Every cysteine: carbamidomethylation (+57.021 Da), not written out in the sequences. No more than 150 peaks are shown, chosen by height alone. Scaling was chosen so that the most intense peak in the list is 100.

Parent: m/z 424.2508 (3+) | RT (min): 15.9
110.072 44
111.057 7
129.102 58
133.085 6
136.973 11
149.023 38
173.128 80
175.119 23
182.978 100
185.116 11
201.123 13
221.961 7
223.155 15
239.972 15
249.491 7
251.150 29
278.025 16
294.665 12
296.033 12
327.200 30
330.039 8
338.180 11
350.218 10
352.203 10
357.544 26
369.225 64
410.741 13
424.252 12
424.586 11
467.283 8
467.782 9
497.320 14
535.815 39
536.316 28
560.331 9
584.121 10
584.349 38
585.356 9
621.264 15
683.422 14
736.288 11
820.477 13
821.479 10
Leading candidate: SLHLHVSKPPR (firm)
Molecular formula: C57H95N19O14
Bonds covered: 8 of 10
Protein's organism: Homo sapiens
Order not fixed by the main ion series: S1-L2
Explained peaks:
175.119: y_1+
369.225: y_3+
185.116: y_3++
497.320: y_4+
584.349: y_5+
683.422: y_6+
820.477: y_7+
410.741: y_7++
467.283: y_8++
535.815: y_9++
357.544: y_9+++
201.123: b_2+
338.180: b_3+
294.665: b_5++
352.203: y_3-NH3+
173.128: a_2+
424.252: prec+++
223.155: internal-LH-CO
251.150: internal-LH
350.218: internal-LHV
110.072: imm. H
424.586: prec+++ iso1
467.782: y_8++ iso1
536.316: y_9++ iso1
585.356: y_5+ iso1
821.479: y_7+ iso1

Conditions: This sample is of Homo sapiens origin. The sample: run type: fraction series; strain: Hep3B; material: cells; health: hepatocellular carcinoma; method: Q Exactive, data-dependent LC-MS/MS; fraction: fraction 9. Fragmentation by HCD.